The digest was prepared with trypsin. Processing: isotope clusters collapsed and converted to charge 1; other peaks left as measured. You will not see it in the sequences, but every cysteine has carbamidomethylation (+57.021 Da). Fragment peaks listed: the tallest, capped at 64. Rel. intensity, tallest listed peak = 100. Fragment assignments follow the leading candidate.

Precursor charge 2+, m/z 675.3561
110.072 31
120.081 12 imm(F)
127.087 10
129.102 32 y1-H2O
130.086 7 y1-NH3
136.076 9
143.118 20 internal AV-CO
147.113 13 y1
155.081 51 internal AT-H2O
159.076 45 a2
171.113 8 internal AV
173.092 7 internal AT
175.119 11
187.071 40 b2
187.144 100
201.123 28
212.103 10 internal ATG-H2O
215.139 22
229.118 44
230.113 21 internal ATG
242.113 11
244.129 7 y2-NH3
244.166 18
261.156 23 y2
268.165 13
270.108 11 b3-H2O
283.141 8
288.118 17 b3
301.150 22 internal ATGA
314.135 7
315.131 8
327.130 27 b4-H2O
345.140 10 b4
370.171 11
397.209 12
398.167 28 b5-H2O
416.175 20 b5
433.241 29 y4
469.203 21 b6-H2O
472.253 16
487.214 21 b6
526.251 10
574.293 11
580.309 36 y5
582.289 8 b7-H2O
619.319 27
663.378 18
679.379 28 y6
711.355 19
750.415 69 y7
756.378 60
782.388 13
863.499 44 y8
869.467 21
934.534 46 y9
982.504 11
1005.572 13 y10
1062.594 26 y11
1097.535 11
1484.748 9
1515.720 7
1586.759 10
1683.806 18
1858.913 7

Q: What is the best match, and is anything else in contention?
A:
  DATGAAIAVFTANK 0.99

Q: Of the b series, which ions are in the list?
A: b2, b3, b4, b5 and b6.

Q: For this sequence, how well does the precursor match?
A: Expected m/z 675.3566; deviation -0.8 ppm.

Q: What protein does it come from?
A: Tyrosine-protein phosphatase non-receptor type 9 (LOC118274090, A0A9R0ENS8, Spodoptera frugiperda), residues 101 to 114; it is shared, with other genes numbering 1.